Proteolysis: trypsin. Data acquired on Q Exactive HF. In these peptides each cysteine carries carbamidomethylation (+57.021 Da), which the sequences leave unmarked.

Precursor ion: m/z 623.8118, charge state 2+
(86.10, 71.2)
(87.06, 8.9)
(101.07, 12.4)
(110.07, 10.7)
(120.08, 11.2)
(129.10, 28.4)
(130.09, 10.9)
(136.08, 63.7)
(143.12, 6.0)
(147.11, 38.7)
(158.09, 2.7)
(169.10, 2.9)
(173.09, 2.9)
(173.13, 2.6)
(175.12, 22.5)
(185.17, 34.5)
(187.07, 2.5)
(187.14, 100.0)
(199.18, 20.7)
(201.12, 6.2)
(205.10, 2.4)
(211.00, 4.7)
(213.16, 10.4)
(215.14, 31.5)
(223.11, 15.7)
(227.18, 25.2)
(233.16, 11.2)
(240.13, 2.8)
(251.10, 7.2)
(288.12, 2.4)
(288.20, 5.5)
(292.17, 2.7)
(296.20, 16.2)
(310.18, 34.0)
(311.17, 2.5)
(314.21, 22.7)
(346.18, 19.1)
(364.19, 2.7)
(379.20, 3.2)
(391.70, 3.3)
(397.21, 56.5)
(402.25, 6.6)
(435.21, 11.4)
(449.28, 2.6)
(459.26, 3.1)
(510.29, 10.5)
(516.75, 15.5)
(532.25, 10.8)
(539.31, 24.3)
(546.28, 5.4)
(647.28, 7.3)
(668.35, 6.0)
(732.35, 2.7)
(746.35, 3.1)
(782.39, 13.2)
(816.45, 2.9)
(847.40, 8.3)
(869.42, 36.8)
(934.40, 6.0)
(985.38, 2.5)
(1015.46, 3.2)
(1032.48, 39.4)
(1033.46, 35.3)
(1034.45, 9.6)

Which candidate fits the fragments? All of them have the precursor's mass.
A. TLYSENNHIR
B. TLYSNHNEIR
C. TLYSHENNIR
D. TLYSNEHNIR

Answer: D (TLYSNEHNIR).

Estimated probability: 99%
Marked peaks: 175.12 = y1, 288.20 = y2, 402.25 = y3, 539.31 = y4, 668.35 = y5, 782.39 = y6, 391.70 = y6²⁺, 869.42 = y7, 435.21 = y7²⁺, 1032.48 = y8, 516.75 = y8²⁺, 215.14 = b2, 158.09 = y1-NH3, 1015.46 = y8-NH3, 187.14 = a2, 223.11 = internal YS-CO, 251.10 = internal YS, 364.19 = internal LYS, 86.10 = Imm-L/I, 87.06 = Imm-N, 110.07 = Imm-H, 136.08 = Imm-Y